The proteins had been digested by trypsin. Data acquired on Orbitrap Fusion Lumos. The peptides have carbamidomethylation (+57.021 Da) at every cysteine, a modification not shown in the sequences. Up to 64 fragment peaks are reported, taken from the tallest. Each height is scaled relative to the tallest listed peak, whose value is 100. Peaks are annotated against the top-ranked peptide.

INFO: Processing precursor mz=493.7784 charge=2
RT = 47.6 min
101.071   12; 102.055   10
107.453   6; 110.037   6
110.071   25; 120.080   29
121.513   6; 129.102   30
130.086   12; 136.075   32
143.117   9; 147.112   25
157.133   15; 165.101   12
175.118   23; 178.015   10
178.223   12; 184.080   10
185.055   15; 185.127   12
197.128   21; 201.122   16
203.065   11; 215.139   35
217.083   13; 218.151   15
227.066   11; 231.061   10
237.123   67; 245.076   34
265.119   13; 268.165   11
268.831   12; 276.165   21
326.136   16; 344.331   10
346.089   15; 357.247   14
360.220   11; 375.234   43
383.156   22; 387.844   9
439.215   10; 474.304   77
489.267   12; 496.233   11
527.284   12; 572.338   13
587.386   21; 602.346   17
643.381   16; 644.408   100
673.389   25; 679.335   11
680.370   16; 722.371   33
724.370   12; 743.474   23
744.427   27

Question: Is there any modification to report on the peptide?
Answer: No modifications to list.

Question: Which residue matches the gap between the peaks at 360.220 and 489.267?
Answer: It works out to 129.047, which fits glutamate (E) (residue mass 129.043).

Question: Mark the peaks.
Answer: a1+ = 102.055 | y1-H2O+ = 129.102 | y1-NH3+ = 130.086 | y1+ = 147.112 | y2-NH3+ = 201.122 | a2+ = 215.139 | y2+ = 218.151 | y4+ = 360.220 | y5+ = 489.267 | y6+ = 602.346 | y7+ = 673.389 | b7-H2O+ = 680.370 | y8+ = 744.427

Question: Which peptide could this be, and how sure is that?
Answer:
1. ELAALEAAAK: 99%
Another precursor seems to contribute: EDVGLVVTR (2+), giving y1+ = 175.118 | b2+ = 245.076 | y2+ = 276.165 | y3+ = 375.234 | y4+ = 474.304 | y5+ = 587.386 | y6+ = 644.408 | y7+ = 743.474